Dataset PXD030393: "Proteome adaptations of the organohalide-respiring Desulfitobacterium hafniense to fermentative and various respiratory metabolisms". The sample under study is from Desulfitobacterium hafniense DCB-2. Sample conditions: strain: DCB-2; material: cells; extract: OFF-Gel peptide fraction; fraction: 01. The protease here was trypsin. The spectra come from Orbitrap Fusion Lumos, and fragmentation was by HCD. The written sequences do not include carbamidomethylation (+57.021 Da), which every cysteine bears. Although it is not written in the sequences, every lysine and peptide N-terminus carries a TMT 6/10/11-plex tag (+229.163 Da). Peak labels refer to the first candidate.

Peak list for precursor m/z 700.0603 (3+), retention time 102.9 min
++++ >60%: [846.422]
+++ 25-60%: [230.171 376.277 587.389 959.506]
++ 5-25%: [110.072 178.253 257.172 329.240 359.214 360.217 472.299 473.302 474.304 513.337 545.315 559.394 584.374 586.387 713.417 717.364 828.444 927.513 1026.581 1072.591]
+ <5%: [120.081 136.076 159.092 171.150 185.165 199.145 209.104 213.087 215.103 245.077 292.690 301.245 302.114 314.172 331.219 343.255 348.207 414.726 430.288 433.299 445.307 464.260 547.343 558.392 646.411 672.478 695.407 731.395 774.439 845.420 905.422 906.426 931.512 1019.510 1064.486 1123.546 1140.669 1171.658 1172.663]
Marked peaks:
y1: 376.277
y2: 513.337
y2(2+): 257.172
y3: 584.374
y3(2+): 292.690
y4: 713.417
y5: 828.444
y5(2+): 414.726
y6: 927.513
y6(2+): 464.260
y7: 1026.581
b1: 329.240
b2: 430.288
b3: 545.315
b4: 731.395
b5: 846.422
b6: 959.506
b7: 1072.591
b8: 1171.658
y4-H2O: 695.407
y4-H2O(2+): 348.207
a1: 301.245
a6: 931.512
internal-VV-CO: 171.150
internal-VV: 199.145
internal-AH: 209.104
internal-VD: 215.103
internal-DE: 245.077
internal-DW: 302.114
internal-VVD: 314.172
H immonium: 110.072
W immonium: 159.092
whole tag: 230.171
b8 iso1: 1172.663
Interpretation: VTDWDLIVVDEAHK (high, 99%)
Formula: C90[13C]8H154N20[15N]2O28
Theoretical neutral mass: 2097.1512 Da
Precursor error: +3.7 ppm
Intensity explained: 69%
Backbone bonds with an ion: 13 of 13
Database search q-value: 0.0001
Source protein: Helicase domain protein (Dhaf_0637, B8FV56)
Residues: 221-234
Taxon: Desulfitobacterium hafniense